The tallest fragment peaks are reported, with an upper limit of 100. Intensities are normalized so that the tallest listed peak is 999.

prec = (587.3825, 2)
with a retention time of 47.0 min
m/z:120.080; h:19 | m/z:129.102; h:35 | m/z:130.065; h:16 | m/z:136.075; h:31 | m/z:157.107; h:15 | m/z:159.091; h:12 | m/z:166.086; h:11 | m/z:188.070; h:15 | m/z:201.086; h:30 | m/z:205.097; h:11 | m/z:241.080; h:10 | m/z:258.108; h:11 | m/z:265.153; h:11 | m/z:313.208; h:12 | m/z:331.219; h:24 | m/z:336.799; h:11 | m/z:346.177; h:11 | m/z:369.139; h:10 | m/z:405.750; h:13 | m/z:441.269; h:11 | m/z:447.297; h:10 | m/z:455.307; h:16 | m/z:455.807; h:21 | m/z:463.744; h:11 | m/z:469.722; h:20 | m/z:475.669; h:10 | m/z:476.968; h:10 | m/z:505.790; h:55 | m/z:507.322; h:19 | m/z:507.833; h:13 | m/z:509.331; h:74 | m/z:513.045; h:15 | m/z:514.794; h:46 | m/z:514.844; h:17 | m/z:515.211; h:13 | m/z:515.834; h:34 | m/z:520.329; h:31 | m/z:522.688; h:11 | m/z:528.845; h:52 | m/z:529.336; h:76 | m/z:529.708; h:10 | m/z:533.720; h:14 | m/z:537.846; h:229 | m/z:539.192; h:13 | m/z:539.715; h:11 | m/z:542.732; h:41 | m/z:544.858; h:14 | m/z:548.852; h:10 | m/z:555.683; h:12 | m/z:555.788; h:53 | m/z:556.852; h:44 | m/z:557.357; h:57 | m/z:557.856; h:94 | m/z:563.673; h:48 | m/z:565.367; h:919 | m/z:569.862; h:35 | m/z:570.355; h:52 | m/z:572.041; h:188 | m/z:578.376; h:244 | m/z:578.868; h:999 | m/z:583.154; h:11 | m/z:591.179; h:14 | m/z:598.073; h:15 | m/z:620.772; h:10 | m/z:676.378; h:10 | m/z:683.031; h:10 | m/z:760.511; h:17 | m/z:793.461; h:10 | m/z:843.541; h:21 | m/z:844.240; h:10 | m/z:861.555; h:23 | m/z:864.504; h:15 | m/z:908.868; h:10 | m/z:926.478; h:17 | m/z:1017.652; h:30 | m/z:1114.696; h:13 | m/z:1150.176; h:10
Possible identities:
- RRTRLILFV [0.99]
Molecular formula: C54H96N18O11
Calculated mass: 1172.7506 Da
Precursor error: -0.1 ppm
Explained intensity: 38%
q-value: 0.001
From protein: ATP-dependent zinc metalloprotease YME1L1 (YME1L1, Q96TA2)
Residues: 291-299
Neutral mass: 1172.750 Da
Residues whose order the peaks leave open: none
Fragment matches: 120.080 (Imm-F), 265.153 (y2), 313.208 (b2), 455.307 (b7²⁺), 509.331 (y8²⁺), 520.329 (b8-NH3²⁺), 528.845 (b8²⁺), 570.355 (b4), 578.376 (p-H2O²⁺), 578.868 (p-NH3²⁺), 760.511 (y6), 843.541 (y7-H2O), 861.555 (y7), 1017.652 (y8)

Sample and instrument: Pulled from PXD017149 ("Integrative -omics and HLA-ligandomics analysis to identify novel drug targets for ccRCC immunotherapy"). Derived from Homo sapiens. The sample: material: tumor tissue; clinical group: clear cell renal cell carcinoma; extract: HLA class I peptides (W6/32 immunoprecipitation). Sample preparation did not include digestion with a protease. Setup: LTQ Orbitrap, HCD.